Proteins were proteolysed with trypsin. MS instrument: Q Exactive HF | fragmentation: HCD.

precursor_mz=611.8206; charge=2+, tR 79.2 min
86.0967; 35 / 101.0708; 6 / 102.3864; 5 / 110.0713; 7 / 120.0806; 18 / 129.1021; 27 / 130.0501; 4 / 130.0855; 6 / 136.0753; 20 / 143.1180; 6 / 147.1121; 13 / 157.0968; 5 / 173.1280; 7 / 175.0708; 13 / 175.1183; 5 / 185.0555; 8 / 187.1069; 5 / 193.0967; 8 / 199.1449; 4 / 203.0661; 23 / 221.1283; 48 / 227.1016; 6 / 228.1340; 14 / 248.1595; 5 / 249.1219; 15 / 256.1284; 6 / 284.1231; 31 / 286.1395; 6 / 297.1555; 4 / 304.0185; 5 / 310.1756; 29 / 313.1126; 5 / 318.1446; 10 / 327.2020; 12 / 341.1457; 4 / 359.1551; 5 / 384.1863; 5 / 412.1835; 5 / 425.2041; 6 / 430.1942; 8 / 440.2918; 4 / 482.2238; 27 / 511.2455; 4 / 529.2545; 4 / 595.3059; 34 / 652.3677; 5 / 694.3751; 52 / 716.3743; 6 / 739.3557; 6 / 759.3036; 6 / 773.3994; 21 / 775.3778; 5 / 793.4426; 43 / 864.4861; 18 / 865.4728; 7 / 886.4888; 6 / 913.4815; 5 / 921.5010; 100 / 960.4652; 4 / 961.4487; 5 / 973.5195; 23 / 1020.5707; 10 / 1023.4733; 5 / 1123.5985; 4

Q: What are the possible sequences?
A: DSVGAVVLGDYK (secure, 99%)

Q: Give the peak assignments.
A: 86.0967 is L/I immonium; 129.1021 is y1-H2O; 130.0855 is y1-NH3; 136.0753 is Y immonium; 147.1121 is y1; 157.0968 is int. VG; 175.0708 is a2; 185.0555 is b2-H2O; 187.1069 is int. SV; 199.1449 is int. VV; 203.0661 is b2; 228.1340 is int. VGA; 284.1231 is b3-H2O; 286.1395 is int. LGD; 310.1756 is y2; 327.2020 is int. VGAV; 341.1457 is b4-H2O; 359.1551 is b4; 412.1835 is b5-H2O; 425.2041 is y3; 430.1942 is b5; 482.2238 is y4; 511.2455 is b6-H2O; 595.3059 is y5; 694.3751 is y6; 793.4426 is y7; 864.4861 is y8; 921.5010 is y9; 1020.5707 is y10

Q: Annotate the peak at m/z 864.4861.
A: The signal at m/z 864.4861 is annotated y8: the last 8 residues (AVVLGDYK), charge 1+.

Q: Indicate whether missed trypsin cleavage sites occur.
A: No.